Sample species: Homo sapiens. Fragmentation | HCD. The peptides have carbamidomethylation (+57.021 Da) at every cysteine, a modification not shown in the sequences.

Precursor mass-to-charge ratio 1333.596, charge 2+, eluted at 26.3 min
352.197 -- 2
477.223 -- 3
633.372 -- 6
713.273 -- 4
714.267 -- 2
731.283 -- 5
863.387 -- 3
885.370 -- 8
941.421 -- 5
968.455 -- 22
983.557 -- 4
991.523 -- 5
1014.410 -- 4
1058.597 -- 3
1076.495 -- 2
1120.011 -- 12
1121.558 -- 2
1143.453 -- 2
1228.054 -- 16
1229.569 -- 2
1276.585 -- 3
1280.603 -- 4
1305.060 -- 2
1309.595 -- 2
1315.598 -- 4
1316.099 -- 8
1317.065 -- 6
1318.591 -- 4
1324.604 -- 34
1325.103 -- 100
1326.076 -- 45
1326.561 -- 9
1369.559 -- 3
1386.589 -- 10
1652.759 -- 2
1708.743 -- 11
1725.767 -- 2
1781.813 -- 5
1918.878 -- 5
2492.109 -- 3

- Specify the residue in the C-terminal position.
  Arginine, R.

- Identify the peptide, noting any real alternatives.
  NPSESSEPIPLESREEYMNGMNR (99%)

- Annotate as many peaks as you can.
    477.223 y4
  885.370 y7
  1014.410 y8
  1143.453 y9
  1386.589 y11
  1725.767 y14
  863.387 y14 2+
  968.455 y16 2+
  1076.495 y18 2+
  1120.011 y19 2+
  1228.054 y21 2+
  1276.585 y22 2+
  731.283 b7
  941.421 b9
  1280.603 b12
  1652.759 b15
  1781.813 b16
  1369.559 y11-NH3
  1708.743 y14-NH3
  1918.878 y16-NH3
  713.273 b7-H2O